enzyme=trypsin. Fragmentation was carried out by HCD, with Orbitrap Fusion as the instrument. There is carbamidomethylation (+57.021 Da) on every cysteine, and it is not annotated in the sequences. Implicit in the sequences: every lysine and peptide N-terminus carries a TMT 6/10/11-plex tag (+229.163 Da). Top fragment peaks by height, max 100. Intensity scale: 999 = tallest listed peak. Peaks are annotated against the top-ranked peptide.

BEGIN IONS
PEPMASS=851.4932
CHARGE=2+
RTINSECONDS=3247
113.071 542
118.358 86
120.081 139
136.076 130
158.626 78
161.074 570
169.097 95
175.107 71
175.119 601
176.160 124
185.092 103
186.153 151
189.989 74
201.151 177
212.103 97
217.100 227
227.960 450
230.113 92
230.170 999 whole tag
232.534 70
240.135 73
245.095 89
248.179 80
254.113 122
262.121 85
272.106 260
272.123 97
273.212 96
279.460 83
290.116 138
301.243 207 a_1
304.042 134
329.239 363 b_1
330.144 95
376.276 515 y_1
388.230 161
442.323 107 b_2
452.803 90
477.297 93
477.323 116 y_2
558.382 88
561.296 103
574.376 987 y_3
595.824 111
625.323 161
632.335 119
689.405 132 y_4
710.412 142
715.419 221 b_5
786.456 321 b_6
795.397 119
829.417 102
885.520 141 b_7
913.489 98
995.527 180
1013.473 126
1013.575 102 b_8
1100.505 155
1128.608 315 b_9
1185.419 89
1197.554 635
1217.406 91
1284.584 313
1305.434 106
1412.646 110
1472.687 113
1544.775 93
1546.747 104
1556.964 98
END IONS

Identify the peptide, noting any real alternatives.
VLGSEAVQDPTK
Confidence: 99%

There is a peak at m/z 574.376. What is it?
Identity of m/z 574.376: y_3 - the last 3 residues (PTK), charge 1+.